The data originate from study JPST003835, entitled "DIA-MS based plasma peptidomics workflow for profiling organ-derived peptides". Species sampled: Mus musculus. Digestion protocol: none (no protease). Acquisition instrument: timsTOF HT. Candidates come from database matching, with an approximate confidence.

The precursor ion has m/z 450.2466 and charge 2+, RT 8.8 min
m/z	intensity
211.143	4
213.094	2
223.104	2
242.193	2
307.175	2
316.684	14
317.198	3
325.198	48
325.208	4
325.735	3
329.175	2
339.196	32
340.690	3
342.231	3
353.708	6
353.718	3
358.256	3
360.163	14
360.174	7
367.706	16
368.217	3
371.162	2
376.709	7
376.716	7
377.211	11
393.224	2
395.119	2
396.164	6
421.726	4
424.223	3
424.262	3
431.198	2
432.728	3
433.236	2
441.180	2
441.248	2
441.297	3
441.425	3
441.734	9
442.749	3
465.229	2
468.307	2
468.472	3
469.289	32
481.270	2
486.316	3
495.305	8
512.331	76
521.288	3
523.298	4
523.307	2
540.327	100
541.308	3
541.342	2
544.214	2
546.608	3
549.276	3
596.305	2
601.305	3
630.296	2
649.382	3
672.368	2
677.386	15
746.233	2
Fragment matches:
223.104  y2
360.163  y3
431.198  y4
630.296  y6
469.289  b4
540.327  b5
677.386  b6
339.196  b6++
367.706  b7++
523.298  b5-NH3
242.193  a2
512.331  a5
441.248  parent-H2O++
441.734  parent-NH3++
Rank 1: RLAQAHGF
Probability: 0.99
Could also be: none close
Molecular formula: C40H62N14O10
Precursor error: +1.5 ppm
Matched intensity: 58%
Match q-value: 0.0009
Source protein: Spectrin beta chain (Sptbn2, Q68FG2)
Organism: Mus musculus
Observed mass: 898.479 Da
Residues whose order the peaks leave open: R1-L2, A3-Q4